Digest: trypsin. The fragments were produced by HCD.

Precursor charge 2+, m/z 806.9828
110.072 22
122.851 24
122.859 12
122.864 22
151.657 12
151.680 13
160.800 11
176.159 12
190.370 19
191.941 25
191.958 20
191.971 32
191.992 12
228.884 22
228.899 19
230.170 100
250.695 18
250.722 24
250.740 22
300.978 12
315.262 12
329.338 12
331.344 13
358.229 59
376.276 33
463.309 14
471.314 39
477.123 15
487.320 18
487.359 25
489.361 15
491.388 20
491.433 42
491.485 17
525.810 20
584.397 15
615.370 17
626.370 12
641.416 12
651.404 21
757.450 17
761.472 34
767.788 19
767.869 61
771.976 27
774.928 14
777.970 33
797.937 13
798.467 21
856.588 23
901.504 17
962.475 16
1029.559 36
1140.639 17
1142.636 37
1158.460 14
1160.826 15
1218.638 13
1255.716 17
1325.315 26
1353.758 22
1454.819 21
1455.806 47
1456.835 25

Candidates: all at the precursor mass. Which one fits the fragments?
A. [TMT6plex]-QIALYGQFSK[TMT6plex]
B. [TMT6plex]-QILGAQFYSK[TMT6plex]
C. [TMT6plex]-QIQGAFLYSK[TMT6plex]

B - [TMT6plex]-QILGAQFYSK[TMT6plex]. Totals of matched b and y ions: 6 for A, 11 for B and 7 for C.

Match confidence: confident, 99%
Identified fragments: 230.170 (cleaved tag), 358.229 (b1), 376.276 (y1), 463.309 (y2), 471.314 (b2), 584.397 (b3), 626.370 (y3), 641.416 (b4), 798.467 (prec-17(2+)), 901.504 (y5), 1029.559 (y7), 1142.636 (y8), 1255.716 (y9)